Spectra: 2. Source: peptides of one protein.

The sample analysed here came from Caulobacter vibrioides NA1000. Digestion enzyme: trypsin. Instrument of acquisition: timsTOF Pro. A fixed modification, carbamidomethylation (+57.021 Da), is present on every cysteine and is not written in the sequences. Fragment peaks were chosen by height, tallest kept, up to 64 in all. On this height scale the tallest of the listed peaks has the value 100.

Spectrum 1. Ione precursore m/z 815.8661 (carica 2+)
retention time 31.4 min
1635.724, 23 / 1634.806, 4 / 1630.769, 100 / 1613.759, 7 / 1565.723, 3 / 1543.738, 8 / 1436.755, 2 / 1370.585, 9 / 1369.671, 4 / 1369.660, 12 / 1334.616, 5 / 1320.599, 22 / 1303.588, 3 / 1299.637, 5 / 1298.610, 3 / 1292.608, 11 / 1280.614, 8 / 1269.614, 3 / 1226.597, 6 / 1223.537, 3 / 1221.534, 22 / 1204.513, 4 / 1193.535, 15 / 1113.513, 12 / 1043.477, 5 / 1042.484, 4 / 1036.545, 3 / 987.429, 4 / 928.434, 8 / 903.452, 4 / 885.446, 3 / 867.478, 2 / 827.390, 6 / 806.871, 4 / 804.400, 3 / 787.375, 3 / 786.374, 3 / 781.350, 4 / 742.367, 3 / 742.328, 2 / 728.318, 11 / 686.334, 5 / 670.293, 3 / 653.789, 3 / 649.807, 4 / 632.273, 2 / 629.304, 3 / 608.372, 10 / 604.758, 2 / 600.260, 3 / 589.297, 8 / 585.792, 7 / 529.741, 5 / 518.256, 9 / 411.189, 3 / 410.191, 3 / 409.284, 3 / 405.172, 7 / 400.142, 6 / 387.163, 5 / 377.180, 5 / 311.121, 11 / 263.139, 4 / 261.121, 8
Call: LM(ox)QDQAFHAYVYE
Posterior probability: 99%
Fragment matches:
1635.724, 23 (n/a) / 1634.806, 4 (n/a) / 1630.769, 100 (n/a) / 1613.759, 7 (n/a) / 1565.723, 3 (n/a) / 1543.738, 8 (n/a) / 1436.755, 2 (n/a) / 1370.585, 9 (y11) / 1369.671, 4 (n/a) / 1369.660, 12 (n/a) / 1334.616, 5 (n/a) / 1320.599, 22 (b11) / 1303.588, 3 (b11-17) / 1299.637, 5 (n/a) / 1298.610, 3 (n/a) / 1292.608, 11 (a11) / 1280.614, 8 (n/a) / 1269.614, 3 (n/a) / 1226.597, 6 (n/a) / 1223.537, 3 (n/a) / 1221.534, 22 (b10) / 1204.513, 4 (b10-17) / 1193.535, 15 (a10) / 1113.513, 12 (n/a) / 1043.477, 5 (n/a) / 1042.484, 4 (n/a) / 1036.545, 3 (n/a) / 987.429, 4 (b8) / 928.434, 8 (y7) / 903.452, 4 (n/a) / 885.446, 3 (n/a) / 867.478, 2 (n/a) / 827.390, 6 (n/a) / 806.871, 4 (precursor-18^2) / 804.400, 3 (n/a) / 787.375, 3 (b7-64 13C) / 786.374, 3 (b7-64) / 781.350, 4 (y6) / 742.367, 3 (n/a) / 742.328, 2 (b12^2) / 728.318, 11 (n/a) / 686.334, 5 (n/a) / 670.293, 3 (n/a) / 653.789, 3 (n/a) / 649.807, 4 (n/a) / 632.273, 2 (b5) / 629.304, 3 (n/a) / 608.372, 10 (n/a) / 604.758, 2 (n/a) / 600.260, 3 (n/a) / 589.297, 8 (n/a) / 585.792, 7 (n/a) / 529.741, 5 (b9^2) / 518.256, 9 (n/a) / 411.189, 3 (n/a) / 410.191, 3 (y3) / 409.284, 3 (n/a) / 405.172, 7 (n/a) / 400.142, 6 (n/a) / 387.163, 5 (n/a) / 377.180, 5 (n/a) / 311.121, 11 (y2) / 263.139, 4 (n/a) / 261.121, 8 (n/a)

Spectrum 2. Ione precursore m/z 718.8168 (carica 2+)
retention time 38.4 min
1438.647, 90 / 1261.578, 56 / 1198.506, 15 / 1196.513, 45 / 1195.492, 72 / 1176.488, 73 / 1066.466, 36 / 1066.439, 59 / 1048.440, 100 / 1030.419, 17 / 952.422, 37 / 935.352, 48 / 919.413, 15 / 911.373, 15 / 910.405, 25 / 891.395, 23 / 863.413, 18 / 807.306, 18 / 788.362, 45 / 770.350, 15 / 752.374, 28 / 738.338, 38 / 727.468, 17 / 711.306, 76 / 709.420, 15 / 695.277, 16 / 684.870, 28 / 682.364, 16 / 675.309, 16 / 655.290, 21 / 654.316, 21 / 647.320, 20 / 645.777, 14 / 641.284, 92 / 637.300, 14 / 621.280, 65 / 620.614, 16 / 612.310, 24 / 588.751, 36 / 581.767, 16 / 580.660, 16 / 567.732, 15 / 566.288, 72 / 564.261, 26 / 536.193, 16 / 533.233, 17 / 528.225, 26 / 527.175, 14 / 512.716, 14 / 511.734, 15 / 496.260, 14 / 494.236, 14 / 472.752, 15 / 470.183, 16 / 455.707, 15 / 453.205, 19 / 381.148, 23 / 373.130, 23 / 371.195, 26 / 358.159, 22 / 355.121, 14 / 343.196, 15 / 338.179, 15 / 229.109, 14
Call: GAIEDYFDHQIE
Posterior probability: 99%
Fragment matches:
1438.647, 90 (n/a) / 1261.578, 56 (n/a) / 1198.506, 15 (n/a) / 1196.513, 45 (n/a) / 1195.492, 72 (y9) / 1176.488, 73 (b10) / 1066.466, 36 (n/a) / 1066.439, 59 (y8) / 1048.440, 100 (b9) / 1030.419, 17 (b9-18) / 952.422, 37 (n/a) / 935.352, 48 (n/a) / 919.413, 15 (n/a) / 911.373, 15 (b8) / 910.405, 25 (n/a) / 891.395, 23 (n/a) / 863.413, 18 (n/a) / 807.306, 18 (n/a) / 788.362, 45 (y6) / 770.350, 15 (y6-18) / 752.374, 28 (n/a) / 738.338, 38 (n/a) / 727.468, 17 (n/a) / 711.306, 76 (n/a) / 709.420, 15 (n/a) / 695.277, 16 (n/a) / 684.870, 28 (n/a) / 682.364, 16 (n/a) / 675.309, 16 (n/a) / 655.290, 21 (n/a) / 654.316, 21 (n/a) / 647.320, 20 (n/a) / 645.777, 14 (y10-18^2) / 641.284, 92 (y5) / 637.300, 14 (n/a) / 621.280, 65 (n/a) / 620.614, 16 (n/a) / 612.310, 24 (n/a) / 588.751, 36 (b10^2) / 581.767, 16 (n/a) / 580.660, 16 (n/a) / 567.732, 15 (n/a) / 566.288, 72 (n/a) / 564.261, 26 (n/a) / 536.193, 16 (n/a) / 533.233, 17 (n/a) / 528.225, 26 (n/a) / 527.175, 14 (n/a) / 512.716, 14 (n/a) / 511.734, 15 (n/a) / 496.260, 14 (n/a) / 494.236, 14 (internal DHQI) / 472.752, 15 (n/a) / 470.183, 16 (n/a) / 455.707, 15 (n/a) / 453.205, 19 (n/a) / 381.148, 23 (internal DHQ) / 373.130, 23 (n/a) / 371.195, 26 (b4) / 358.159, 22 (internal IED) / 355.121, 14 (n/a) / 343.196, 15 (a4) / 338.179, 15 (n/a) / 229.109, 14 (n/a)

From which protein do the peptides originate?
UTP--glucose-1-phosphate uridylyltransferase (CCNA_03752, A0A0H3CCD6).

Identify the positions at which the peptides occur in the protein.
GAIEDYFDHQIE (69-80), LMQDQAFHAYVYE (246-258).

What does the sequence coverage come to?
Out of 298 residues, 25; that is 8%.